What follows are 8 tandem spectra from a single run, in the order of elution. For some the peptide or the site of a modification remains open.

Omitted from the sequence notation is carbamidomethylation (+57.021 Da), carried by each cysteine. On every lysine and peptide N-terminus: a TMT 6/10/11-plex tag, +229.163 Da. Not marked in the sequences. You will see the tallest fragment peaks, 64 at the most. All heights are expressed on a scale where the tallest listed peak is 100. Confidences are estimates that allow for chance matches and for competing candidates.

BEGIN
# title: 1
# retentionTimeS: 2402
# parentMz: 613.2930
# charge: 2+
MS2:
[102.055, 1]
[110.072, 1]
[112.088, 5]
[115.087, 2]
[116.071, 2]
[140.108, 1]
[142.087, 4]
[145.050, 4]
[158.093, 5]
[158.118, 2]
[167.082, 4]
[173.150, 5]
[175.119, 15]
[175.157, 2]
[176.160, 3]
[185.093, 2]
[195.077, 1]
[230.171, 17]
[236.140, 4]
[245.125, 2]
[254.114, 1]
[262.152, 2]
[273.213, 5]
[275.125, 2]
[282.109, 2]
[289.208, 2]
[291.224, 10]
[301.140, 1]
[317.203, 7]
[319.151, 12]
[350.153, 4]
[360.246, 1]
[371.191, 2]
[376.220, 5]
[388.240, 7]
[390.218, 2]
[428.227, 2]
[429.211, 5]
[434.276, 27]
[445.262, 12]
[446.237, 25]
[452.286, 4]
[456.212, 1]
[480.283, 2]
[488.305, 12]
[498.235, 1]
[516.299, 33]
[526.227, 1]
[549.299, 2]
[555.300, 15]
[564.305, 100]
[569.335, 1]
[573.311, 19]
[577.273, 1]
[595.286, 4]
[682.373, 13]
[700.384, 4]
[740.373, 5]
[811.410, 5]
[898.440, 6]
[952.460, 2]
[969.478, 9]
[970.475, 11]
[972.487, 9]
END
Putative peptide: SAGAPS[Phospho]PSSR (99%)
Intensity explained: 59%
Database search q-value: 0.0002
Protein: Drebrin-like protein (Dbnl, Q62418)
Fragment assignments: 175.119 = y1 +R | 262.152 = y2 +S | 446.237 = y4 +PS | 317.203 = b1 +S | 388.240 = b2 +A | 445.262 = b3 +G | 516.299 = b4 +A | 158.093 = y1-NH3 | 245.125 = y2-NH3 | 428.227 = y4-H2O | 429.211 = y4-NH3 | 740.373 = y8-H3PO4 | 811.410 = y9-H3PO4 | 682.373 = b6-H3PO4 | 289.208 = a1 | 360.246 = a2 | 488.305 = a4 | 564.305 = parent-H3PO4++ | 167.082 = int PS-H2O | 185.093 = int PS | 112.088 = imm. R-NH3 | 230.171 = cleaved tag

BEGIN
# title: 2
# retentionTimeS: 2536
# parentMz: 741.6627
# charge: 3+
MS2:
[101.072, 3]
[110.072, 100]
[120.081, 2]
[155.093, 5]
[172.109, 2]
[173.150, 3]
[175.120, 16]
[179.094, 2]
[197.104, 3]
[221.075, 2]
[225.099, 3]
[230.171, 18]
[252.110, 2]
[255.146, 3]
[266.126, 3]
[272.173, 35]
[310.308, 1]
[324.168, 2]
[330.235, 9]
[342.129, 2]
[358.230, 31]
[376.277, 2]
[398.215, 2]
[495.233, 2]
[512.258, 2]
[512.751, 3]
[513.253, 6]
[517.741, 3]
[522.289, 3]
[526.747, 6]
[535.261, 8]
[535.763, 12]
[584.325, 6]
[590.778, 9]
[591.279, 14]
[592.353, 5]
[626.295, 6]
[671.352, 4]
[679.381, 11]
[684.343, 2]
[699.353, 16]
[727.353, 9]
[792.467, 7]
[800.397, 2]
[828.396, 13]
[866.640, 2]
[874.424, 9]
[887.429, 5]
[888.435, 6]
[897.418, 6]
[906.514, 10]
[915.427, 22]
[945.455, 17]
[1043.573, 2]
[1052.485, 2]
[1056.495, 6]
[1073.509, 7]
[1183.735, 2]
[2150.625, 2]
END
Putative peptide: QPEDESHQAFSQNGS[Phospho]PR (98%)
Intensity explained: 76%
Protein: Membrane-associated guanylate kinase, WW and PDZ domain-containing protein 3 (Magi3, Q9EQJ9)
Fragment assignments: 175.120 = y1 +R | 272.173 = y2 +P | 358.230 = b1 +Q | 584.325 = b3 +PE | 699.353 = b4 +D | 828.396 = b5 +E | 915.427 = b6 +S | 1052.485 = b7 +H | 526.747 = b7++ | 590.778 = b8++ +Q | 626.295 = b9++ +A | 255.146 = y2-NH3 | 398.215 = y4-H3PO4 | 512.258 = y5-H3PO4 | 727.353 = y7-H3PO4 | 874.424 = y8-H3PO4 | 945.455 = y9-H3PO4 | 1073.509 = y10-H3PO4 | 897.418 = b6-H2O | 517.741 = b7-H2O++ | 330.235 = a1 | 800.397 = a5 | 887.429 = a6 | 197.104 = int SH-CO | 225.099 = int SH | 266.126 = int HQ | 342.129 = int PED | 101.072 = imm. Q | 110.072 = imm. H | 120.081 = imm. F | 230.171 = cleaved tag | 888.435 = a6 M+1

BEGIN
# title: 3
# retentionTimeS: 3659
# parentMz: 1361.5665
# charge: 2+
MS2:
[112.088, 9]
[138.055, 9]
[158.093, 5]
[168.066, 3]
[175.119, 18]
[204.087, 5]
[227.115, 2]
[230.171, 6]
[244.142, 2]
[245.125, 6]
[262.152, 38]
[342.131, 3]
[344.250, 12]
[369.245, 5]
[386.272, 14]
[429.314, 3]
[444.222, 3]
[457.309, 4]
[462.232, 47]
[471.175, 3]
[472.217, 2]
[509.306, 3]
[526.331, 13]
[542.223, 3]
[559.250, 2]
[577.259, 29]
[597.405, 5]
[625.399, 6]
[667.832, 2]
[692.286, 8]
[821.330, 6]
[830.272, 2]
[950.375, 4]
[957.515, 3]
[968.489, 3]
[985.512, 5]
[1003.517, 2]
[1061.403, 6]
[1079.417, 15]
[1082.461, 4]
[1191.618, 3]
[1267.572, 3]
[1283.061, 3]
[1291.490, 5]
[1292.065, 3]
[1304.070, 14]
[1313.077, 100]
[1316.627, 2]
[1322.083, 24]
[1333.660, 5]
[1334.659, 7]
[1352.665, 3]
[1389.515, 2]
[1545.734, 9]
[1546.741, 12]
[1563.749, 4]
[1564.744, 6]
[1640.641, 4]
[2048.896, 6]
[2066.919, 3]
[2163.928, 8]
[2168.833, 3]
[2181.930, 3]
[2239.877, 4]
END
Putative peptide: RAS[Phospho]VCAEAYNPDEEEDDAESR (99%)
Intensity explained: 53%
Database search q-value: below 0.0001
Protein: cAMP-dependent protein kinase type II-beta regulatory subunit (Prkar2b, P31324)
Fragment assignments: 175.119 = y1 +R | 262.152 = y2 +S | 462.232 = y4 +AE | 577.259 = y5 +D | 692.286 = y6 +D | 821.330 = y7 +E | 950.375 = y8 +E | 1079.417 = y9 +E | 1291.490 = y11 +PD | 386.272 = b1 +R | 457.309 = b2 +A | 158.093 = y1-NH3 | 244.142 = y2-H2O | 245.125 = y2-NH3 | 444.222 = y4-H2O | 559.250 = y5-H2O | 1061.403 = y9-H2O | 526.331 = b3-H3PO4 | 625.399 = b4-H3PO4 | 985.512 = b7-H3PO4 | 1333.660 = b10-H3PO4 | 1545.734 = b12-H3PO4 | 429.314 = a2 | 342.131 = int PDE | 471.175 = int PDEE | 112.088 = imm. R-NH3 | 230.171 = cleaved tag | 1334.659 = b10-H3PO4 M+1 | 1546.741 = b12-H3PO4 M+1

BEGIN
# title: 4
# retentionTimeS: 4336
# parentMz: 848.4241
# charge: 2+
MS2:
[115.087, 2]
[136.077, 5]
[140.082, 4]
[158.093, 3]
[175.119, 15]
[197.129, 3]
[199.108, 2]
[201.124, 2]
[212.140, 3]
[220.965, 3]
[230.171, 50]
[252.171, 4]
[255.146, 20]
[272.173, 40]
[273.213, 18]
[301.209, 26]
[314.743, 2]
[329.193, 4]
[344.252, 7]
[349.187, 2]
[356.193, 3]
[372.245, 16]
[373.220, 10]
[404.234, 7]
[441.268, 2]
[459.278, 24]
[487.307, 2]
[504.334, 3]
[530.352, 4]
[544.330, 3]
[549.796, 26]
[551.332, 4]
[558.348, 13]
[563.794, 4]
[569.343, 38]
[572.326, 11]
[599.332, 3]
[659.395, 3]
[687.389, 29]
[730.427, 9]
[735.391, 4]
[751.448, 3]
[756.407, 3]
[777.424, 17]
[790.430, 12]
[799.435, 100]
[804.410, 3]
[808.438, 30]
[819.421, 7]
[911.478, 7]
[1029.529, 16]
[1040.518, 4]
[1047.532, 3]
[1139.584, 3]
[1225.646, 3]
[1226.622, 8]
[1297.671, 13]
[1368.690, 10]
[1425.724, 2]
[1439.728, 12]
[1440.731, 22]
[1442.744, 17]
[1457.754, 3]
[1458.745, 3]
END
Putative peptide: AASVECIS[Phospho]PVTPR (99%)
Intensity explained: 67%
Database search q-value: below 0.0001
Protein: SHC-transforming protein 3 (Shc3, Q61120)
Fragment assignments: 175.119 = y1 +R | 272.173 = y2 +P | 373.220 = y3 +T | 569.343 = y5 +PV | 301.209 = b1 +A | 372.245 = b2 +A | 459.278 = b3 +S | 558.348 = b4 +V | 687.389 = b5 +E | 158.093 = y1-NH3 | 255.146 = y2-NH3 | 356.193 = y3-NH3 | 551.332 = y5-H2O | 751.448 = y7-H3PO4 | 911.478 = y8-H3PO4 | 1040.518 = y9-H3PO4 | 1139.584 = y10-H3PO4 | 1226.622 = y11-H3PO4 | 1297.671 = y12-H3PO4 | 441.268 = b3-H2O | 1029.529 = b8-H3PO4 | 1225.646 = b10-H3PO4 | 273.213 = a1 | 344.252 = a2 | 530.352 = a4 | 659.395 = a5 | 799.435 = parent-H3PO4++ | 197.129 = int PV | 199.108 = int TP | 201.124 = int VT | 230.171 = cleaved tag

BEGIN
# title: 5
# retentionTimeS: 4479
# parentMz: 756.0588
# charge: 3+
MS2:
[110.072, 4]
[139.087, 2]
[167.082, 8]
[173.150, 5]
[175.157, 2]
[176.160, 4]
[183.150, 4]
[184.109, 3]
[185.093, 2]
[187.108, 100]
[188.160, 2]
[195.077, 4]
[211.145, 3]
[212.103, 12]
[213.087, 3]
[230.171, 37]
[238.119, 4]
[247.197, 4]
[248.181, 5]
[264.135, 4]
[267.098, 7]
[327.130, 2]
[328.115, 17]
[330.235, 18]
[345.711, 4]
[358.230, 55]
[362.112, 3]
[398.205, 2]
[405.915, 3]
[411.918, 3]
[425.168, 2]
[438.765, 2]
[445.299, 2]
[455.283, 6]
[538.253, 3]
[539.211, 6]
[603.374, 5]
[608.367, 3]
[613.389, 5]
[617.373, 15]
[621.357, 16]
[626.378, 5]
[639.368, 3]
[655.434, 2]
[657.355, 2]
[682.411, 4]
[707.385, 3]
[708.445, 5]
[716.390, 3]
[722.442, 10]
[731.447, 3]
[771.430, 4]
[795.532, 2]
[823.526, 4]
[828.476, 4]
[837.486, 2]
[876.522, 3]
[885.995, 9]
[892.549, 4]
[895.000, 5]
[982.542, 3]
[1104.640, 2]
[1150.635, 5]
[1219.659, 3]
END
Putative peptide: QPPSPAS[Phospho]KPLPDDPNPA (70%); alternatively QPPS[Phospho]PASKPLPDDPNPA (30%)
Protein: NF-kappa-B inhibitor beta (Nfkbib, Q60778)
Fragment assignments for the leading candidate: 187.108 = y2 +PA | 398.205 = y4 +PN | 358.230 = b1 +Q | 455.283 = b2 +P | 639.368 = b4 +PS | 771.430 = b10++ | 621.357 = b4-H2O | 617.373 = b8-H3PO4++ | 657.355 = b8-H2O++ | 722.442 = b10-H3PO4++ | 828.476 = b12-H3PO4++ | 885.995 = b13-H3PO4++ | 330.235 = a1 | 167.082 = int PS-H2O | 183.150 = int PL-CO | 184.109 = int PN-CO | 185.093 = int PS | 211.145 = int PL | 212.103 = int PN | 213.087 = int PD | 327.130 = int DPN | 328.115 = int PDD | 425.168 = int PDDP | 538.253 = int PLPDD | 539.211 = int PDDPN | 230.171 = cleaved tag

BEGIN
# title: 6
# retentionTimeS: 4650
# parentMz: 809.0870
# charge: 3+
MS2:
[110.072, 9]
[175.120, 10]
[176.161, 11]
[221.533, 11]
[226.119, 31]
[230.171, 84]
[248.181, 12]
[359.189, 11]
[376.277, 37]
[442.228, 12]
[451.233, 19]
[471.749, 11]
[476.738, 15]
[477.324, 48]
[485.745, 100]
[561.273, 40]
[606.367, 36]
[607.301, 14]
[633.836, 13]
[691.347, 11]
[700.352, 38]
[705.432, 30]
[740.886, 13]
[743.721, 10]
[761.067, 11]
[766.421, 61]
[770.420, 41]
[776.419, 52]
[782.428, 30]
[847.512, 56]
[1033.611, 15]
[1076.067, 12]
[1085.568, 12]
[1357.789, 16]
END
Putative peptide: SEDRPSS[Phospho]PQVSVAAVETK (90%); alternatively SEDRPS[Phospho]SPQVSVAAVETK (10%)
Intensity explained: 70%
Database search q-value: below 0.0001
Fragment assignments for the leading candidate: 376.277 = y1 +K | 477.324 = y2 +T | 606.367 = y3 +E | 705.432 = y4 +V | 847.512 = y6 +AA | 1033.611 = y8 +SV | 1357.789 = y11 +PQV | 561.273 = b3 +SED | 359.189 = b4++ +R | 451.233 = b6++ +PS | 700.352 = b4-NH3 | 442.228 = b6-H2O++ | 485.745 = b7-H3PO4++ | 691.347 = b11-H3PO4++ | 740.886 = b12-H3PO4++ | 776.419 = parent-H3PO4+++ | 226.119 = int PQ | 230.171 = cleaved tag

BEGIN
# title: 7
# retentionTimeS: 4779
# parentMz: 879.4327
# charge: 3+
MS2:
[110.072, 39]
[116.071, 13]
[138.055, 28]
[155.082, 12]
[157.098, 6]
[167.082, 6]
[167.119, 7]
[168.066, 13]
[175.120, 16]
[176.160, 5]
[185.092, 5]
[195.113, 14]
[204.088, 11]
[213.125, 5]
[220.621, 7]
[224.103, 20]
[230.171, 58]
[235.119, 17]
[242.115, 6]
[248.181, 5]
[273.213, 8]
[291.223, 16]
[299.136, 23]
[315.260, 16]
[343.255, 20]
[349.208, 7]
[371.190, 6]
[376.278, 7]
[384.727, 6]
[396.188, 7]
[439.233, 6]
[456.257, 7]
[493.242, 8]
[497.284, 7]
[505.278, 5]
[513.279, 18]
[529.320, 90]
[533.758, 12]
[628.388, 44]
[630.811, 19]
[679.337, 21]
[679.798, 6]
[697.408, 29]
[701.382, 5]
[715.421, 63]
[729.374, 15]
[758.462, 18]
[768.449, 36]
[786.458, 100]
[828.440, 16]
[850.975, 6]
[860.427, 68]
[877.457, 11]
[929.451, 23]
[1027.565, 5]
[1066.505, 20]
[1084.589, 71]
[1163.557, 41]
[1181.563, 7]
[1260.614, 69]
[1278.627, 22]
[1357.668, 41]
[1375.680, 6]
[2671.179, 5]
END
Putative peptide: LADVSAPSGGPPPPHS[Phospho]PYSGPPSR (99%)
Intensity explained: 82%
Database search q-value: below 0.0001
Protein: SRC kinase signaling inhibitor 1 (Srcin1, Q9QWI6)
Fragment assignments: 175.120 = y1 +R | 456.257 = y4 +PPS | 513.279 = y5 +G | 860.427 = y8 +PYS | 679.798 = y12++ | 343.255 = b1 +L | 529.320 = b3 +AD | 628.388 = b4 +V | 715.421 = b5 +S | 786.458 = b6 +A | 1027.565 = b9 +PSG | 1084.589 = b10 +G | 439.233 = y4-NH3 | 929.451 = y9-H3PO4 | 1066.505 = y10-H3PO4 | 533.758 = y10-H3PO4++ | 1163.557 = y11-H3PO4 | 1260.614 = y12-H3PO4 | 630.811 = y12-H3PO4++ | 1357.668 = y13-H3PO4 | 679.337 = y13-H3PO4++ | 697.408 = b5-H2O | 768.449 = b6-H2O | 315.260 = a1 | 758.462 = a6 | 155.082 = int GP | 157.098 = int PS-CO | 167.082 = int PS-H2O | 167.119 = int PP-CO | 185.092 = int PS | 195.113 = int PP | 224.103 = int PSG-H2O | 235.119 = int PH | 242.115 = int PSG | 299.136 = int PSGG | 396.188 = int PSGGP | 493.242 = int PSGGPP | 110.072 = imm. H | 230.171 = cleaved tag

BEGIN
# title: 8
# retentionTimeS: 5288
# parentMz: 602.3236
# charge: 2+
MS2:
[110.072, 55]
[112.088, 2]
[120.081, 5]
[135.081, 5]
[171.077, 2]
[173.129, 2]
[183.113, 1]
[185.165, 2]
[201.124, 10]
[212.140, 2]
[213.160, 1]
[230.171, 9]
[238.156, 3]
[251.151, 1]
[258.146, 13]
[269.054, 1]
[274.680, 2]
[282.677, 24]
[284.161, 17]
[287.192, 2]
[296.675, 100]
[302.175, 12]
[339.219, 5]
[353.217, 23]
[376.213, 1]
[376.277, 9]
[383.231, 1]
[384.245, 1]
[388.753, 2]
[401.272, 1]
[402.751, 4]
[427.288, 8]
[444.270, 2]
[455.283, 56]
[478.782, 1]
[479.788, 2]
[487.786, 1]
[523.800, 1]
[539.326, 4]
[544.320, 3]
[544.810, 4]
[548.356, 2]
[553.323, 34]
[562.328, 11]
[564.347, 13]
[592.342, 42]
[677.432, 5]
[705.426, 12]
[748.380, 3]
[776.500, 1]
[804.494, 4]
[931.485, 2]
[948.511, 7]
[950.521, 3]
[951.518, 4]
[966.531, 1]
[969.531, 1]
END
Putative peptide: GPAHLVTS[Phospho]L (65%); alternatively GPAHLVT[Phospho]SL (30%)
Protein: Adhesion G protein-coupled receptor L3 (Adgrl3, Q80TS3)
Fragment assignments for the leading candidate: 287.192 = b1 +G | 384.245 = b2 +P | 455.283 = b3 +A | 592.342 = b4 +H | 296.675 = b4++ | 705.426 = b5 +L | 353.217 = b5++ | 804.494 = b6 +V | 402.751 = b6++ | 201.124 = y2-H3PO4 | 302.175 = y3-H3PO4 | 444.270 = b7-H2O++ | 487.786 = b8-H3PO4++ | 427.288 = a3 | 564.347 = a4 | 677.432 = a5 | 776.500 = a6 | 185.165 = int LV-CO | 213.160 = int LV | 251.151 = int HL | 269.054 = int TS[Phospho] | 110.072 = imm. H | 230.171 = cleaved tag

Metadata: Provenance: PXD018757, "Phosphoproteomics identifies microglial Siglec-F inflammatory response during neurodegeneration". The sample is from Mus musculus. Sample conditions: method: TMT labelled, phosphopeptide enrichment, LC-MS/MS. Cleaved with trypsin. Which fragmentation method? HCD.